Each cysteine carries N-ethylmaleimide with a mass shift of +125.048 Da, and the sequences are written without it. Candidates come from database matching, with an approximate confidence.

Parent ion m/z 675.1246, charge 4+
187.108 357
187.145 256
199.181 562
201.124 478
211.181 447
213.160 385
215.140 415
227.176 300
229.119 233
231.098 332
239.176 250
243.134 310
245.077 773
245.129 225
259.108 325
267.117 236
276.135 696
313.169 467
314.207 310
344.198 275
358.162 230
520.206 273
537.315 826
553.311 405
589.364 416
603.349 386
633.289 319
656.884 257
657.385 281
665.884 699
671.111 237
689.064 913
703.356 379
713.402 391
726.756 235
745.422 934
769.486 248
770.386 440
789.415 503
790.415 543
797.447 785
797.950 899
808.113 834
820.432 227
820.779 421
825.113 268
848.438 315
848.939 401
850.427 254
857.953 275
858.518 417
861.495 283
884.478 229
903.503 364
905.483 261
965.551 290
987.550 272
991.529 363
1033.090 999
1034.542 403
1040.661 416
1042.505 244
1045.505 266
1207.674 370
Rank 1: FQDEIPFVKPAPIDLELAAAEKQK (90%)
PTMs: none | Chemical formula: C125H197N29O37 | Share of listed intensity explained: 36% | Cleavages seen: 9 of 23 | Source protein: serine--tRNA ligase (SerRS, Q9VQL1) | Residues: 465-488 | Order not shown by the fragments: F1-Q2, D3-E4, P6-V8, P10-A11, P12-L15, E16-L17, A20-K24
Interpreted peaks: 1033.090: y19++, 745.422: y7+, 689.064: y19+++, 797.950: y15++ 13C, 808.113: y22+++, 797.447: y15++, 276.135: b2+, 790.415: b14-H2O++, 713.402: y13++, 603.349: y5+, 259.108: b2-NH3+, 633.289: b5+, 861.495: y16++, 344.198: PFV internal, 520.206: b4+, 987.550: y9+, 726.756: y20+++, 358.162: DEI internal

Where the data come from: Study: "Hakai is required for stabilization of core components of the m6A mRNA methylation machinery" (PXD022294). The sample material stems from Drosophila melanogaster. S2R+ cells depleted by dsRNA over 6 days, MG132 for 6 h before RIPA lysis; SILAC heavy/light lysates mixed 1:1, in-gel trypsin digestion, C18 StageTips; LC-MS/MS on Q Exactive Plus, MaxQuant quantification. Experimental condition: strain: S2R+; material: cells; silac mix: Hakai knockdown (heavy) vs lacZ control knockdown (light), forward. The sample was digested using trypsin. Peptides were fragmented with HCD and the spectra were recorded on Q Exactive Plus.